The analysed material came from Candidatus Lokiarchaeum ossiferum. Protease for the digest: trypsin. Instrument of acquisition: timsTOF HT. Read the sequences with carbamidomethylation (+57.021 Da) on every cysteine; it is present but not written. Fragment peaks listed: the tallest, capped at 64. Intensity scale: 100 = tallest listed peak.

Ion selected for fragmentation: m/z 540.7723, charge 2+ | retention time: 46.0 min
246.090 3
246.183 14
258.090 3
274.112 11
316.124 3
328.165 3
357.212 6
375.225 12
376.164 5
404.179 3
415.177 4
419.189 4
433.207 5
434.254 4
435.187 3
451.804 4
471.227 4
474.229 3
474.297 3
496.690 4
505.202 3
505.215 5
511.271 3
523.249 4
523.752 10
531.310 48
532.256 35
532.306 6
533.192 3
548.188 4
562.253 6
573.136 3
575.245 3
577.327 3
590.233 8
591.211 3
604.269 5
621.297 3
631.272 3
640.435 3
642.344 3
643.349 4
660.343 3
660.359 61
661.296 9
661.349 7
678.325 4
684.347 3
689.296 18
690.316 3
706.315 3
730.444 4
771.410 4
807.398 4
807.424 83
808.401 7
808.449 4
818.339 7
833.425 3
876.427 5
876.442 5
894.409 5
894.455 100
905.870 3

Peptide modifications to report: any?
No reportable modification.

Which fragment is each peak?
246.18 -> y2; 357.21 -> y3-18; 375.23 -> y3; 433.21 -> int(FEGV); 474.30 -> y4; 531.31 -> y5; 532.26 -> p-17^2; 642.34 -> y6-18; 660.36 -> y6; 678.33 -> a6; 706.32 -> b6; 807.42 -> y7; 876.44 -> y8-18; 894.46 -> y8

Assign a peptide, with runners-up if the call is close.
WSFEGVEVK
Probability correct: 99%

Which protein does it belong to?
30S ribosomal protein S7 (NEF87_001569, A0ABY6HS41), residues 57 to 65.